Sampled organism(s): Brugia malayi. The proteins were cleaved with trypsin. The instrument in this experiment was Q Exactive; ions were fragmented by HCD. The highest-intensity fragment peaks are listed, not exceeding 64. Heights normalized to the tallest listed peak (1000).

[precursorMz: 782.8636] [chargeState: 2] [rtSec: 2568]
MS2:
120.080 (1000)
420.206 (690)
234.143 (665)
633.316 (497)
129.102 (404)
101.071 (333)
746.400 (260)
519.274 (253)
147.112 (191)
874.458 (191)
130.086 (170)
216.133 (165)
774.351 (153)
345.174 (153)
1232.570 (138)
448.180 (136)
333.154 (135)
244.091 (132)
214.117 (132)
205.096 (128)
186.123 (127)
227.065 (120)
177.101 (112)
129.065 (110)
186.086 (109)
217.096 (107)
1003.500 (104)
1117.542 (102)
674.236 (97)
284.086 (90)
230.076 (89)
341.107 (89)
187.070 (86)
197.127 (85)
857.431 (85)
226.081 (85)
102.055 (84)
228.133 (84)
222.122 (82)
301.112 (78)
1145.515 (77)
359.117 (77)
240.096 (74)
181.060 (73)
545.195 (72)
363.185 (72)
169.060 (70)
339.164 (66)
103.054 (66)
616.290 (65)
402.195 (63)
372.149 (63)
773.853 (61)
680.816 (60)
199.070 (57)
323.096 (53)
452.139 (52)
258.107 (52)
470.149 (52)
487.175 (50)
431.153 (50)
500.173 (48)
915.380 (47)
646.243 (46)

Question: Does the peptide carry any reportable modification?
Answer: No, nothing to report.

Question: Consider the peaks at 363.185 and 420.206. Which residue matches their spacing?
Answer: Gap 57.021: glycine (G), residue mass 57.021.

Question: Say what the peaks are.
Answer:
Imm-Q: 101.071
Imm-E: 102.055
Imm-F: 120.080
y1-18: 129.102
y1-17: 130.086
y1: 147.112
internal GE-18: 169.060
a2: 177.101
internal GQ: 186.086
internal NV-28: 186.123
internal GE: 187.070
b2: 205.096
internal NV: 214.117
y2-18: 216.133
internal IN: 228.133
internal DN: 230.076
y2: 234.143
internal EQ-18: 240.096
internal QD: 244.091
internal EQ: 258.107
internal GQD: 301.112
b3: 333.154
internal DNE-18: 341.107
y3-18: 345.174
internal DNE: 359.117
y3: 363.185
internal NEQ: 372.149
y4-18: 402.195
y4: 420.206
b4-17: 431.153
b4: 448.180
internal QDNE: 487.175
y5: 519.274
b5-17: 545.195
y6-17: 616.290
y6: 633.316
b6-17: 674.236
y12^2+: 680.816
y7: 746.400
p-18^2+: 773.853
p-17^2+: 774.351
y8-17: 857.431
y8: 874.458
b8-17: 915.380
y9: 1003.500
y10: 1117.542
b10: 1145.515
y11: 1232.570

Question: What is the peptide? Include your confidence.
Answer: FGQDNEQINVGESK [99%]

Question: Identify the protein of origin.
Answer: Major allergen (Q9BJC9), residues 130 to 143; it is shared, with other genes numbering 1.

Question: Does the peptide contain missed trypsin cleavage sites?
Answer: No missed sites.